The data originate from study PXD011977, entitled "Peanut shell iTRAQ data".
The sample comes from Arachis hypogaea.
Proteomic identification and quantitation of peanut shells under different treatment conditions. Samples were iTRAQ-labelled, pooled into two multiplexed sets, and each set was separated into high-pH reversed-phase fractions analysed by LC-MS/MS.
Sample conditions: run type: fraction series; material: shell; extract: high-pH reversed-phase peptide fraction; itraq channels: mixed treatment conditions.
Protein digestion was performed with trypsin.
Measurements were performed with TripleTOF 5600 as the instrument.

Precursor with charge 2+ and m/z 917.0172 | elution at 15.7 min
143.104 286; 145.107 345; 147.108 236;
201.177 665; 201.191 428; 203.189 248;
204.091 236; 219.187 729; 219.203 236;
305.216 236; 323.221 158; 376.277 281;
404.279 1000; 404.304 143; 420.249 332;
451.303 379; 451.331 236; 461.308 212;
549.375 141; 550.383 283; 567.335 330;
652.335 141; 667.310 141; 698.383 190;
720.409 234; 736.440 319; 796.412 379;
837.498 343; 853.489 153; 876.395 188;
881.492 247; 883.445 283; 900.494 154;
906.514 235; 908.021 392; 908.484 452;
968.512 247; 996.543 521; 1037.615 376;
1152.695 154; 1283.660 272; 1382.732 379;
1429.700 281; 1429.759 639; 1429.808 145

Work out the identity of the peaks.
404.279 b1, 550.383 y2, 567.335 b2, 736.440 y4, 796.412 b4, 837.498 y5, 883.445 b5, 908.021 precursor-18^2+, 908.484 precursor-17^2+, 996.543 b6, 1037.615 y7, 1283.660 b9, 1382.732 b10, 1429.759 y10

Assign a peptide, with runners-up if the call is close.
(itraq8)-VYNDSITGEVK(itraq8) [very strong, 99%]